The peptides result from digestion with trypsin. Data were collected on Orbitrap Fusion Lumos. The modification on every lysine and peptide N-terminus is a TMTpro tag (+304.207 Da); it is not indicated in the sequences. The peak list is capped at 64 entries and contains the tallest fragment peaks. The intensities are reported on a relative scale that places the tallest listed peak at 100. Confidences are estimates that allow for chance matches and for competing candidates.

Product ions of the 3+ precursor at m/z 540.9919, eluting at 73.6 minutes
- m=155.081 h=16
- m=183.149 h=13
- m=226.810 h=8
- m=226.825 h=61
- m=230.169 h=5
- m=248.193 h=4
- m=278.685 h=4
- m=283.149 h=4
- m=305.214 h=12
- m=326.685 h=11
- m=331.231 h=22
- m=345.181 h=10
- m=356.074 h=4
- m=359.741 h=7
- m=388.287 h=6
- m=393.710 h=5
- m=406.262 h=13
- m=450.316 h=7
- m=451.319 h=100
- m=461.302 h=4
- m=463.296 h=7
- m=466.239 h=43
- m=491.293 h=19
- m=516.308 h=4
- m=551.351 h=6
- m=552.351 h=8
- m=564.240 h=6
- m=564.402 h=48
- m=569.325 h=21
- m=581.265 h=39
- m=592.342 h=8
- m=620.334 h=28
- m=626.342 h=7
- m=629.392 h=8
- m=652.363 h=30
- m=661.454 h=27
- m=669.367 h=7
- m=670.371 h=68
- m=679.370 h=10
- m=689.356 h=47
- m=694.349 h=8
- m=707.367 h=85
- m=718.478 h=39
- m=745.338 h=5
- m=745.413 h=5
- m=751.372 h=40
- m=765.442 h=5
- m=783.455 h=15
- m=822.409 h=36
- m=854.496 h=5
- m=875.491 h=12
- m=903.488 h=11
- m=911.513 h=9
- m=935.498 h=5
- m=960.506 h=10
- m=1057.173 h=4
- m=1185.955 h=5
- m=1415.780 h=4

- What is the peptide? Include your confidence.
  WESPVGPIK
Chance of being right: 99%

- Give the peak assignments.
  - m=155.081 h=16 int. GP
- m=183.149 h=13 none
- m=226.810 h=8 none
- m=226.825 h=61 none
- m=230.169 h=5 none
- m=248.193 h=4 none
- m=278.685 h=4 none
- m=283.149 h=4 none
- m=305.214 h=12 intact tag
- m=326.685 h=11 none
- m=331.231 h=22 y3^2
- m=345.181 h=10 none
- m=356.074 h=4 none
- m=359.741 h=7 y4^2
- m=388.287 h=6 none
- m=393.710 h=5 none
- m=406.262 h=13 none
- m=450.316 h=7 none
- m=451.319 h=100 y1
- m=461.302 h=4 none
- m=463.296 h=7 a1
- m=466.239 h=43 none
- m=491.293 h=19 b1
- m=516.308 h=4 none
- m=551.351 h=6 none
- m=552.351 h=8 none
- m=564.240 h=6 none
- m=564.402 h=48 y2
- m=569.325 h=21 none
- m=581.265 h=39 none
- m=592.342 h=8 a2
- m=620.334 h=28 b2
- m=626.342 h=7 none
- m=629.392 h=8 none
- m=652.363 h=30 none
- m=661.454 h=27 y3
- m=669.367 h=7 none
- m=670.371 h=68 none
- m=679.370 h=10 a3
- m=689.356 h=47 b3-H2O
- m=694.349 h=8 none
- m=707.367 h=85 b3
- m=718.478 h=39 y4
- m=745.338 h=5 none
- m=745.413 h=5 none
- m=751.372 h=40 none
- m=765.442 h=5 none
- m=783.455 h=15 none
- m=822.409 h=36 none
- m=854.496 h=5 none
- m=875.491 h=12 a5
- m=903.488 h=11 b5
- m=911.513 h=9 none
- m=935.498 h=5 none
- m=960.506 h=10 b6
- m=1057.173 h=4 none
- m=1185.955 h=5 none
- m=1415.780 h=4 none

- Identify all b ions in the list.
  b1, b2, b3, b5 and b6.

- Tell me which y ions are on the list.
  y1, y2, y3 and y4.

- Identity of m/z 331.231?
  m/z 331.231 is labelled y3^2, which refers to the last 3 residues (PIK), charge 2+.

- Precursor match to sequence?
  By calculation the m/z is 540.9917, which means an error of +0.4 ppm.